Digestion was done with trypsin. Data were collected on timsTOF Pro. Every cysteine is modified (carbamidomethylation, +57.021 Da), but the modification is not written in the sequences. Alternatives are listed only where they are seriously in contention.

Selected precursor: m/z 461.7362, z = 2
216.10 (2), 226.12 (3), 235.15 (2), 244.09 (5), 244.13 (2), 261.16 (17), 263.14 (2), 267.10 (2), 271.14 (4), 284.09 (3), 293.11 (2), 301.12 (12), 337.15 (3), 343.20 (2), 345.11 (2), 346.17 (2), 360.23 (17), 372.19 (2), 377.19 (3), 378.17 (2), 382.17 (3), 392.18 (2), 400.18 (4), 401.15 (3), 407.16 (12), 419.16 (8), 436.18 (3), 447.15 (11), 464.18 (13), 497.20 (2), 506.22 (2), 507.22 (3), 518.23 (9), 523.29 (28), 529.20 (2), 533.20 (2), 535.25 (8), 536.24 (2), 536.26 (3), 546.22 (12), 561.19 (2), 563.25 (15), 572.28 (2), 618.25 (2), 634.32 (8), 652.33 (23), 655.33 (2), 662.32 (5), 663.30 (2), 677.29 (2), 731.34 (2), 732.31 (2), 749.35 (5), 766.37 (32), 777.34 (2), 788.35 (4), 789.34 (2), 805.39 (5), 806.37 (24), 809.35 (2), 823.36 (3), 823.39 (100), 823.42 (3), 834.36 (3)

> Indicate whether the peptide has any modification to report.
No, nothing to report.

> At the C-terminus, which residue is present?
K = lysine.

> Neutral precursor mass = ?
From (m/z − 1.00728) × 2 we get 921.458 Da.

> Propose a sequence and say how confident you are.
VGNEYVNK, 99%

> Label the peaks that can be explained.
- 261.16: y2
- 360.23: y3
- 523.29: y4
- 652.33: y5
- 766.37: y6
- 823.39: y7
- 271.14: b3
- 400.18: b4
- 563.25: b5
- 662.32: b6
- 244.13: y2-NH3
- 343.20: y3-NH3
- 634.32: y5-H2O
- 749.35: y6-NH3
- 805.39: y7-H2O
- 806.37: y7-NH3
- 382.17: b4-H2O
- 546.22: b5-NH3
- 372.19: a4
- 535.25: a5
- 216.10: internal-NE-CO
- 235.15: internal-YV-CO
- 244.09: internal-NE
- 263.14: internal-YV
- 293.11: internal-EY
- 301.12: internal-GNE
- 377.19: internal-YVN
- 392.18: internal-EYV
- 407.16: internal-NEY
- 464.18: internal-GNEY
- 506.22: internal-NEYV

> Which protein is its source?
Myosin heavy chain (EDS130_LOCUS17796, A0A814KYG7, Adineta ricciae), residues 413 to 420 (shared; other genes: 32).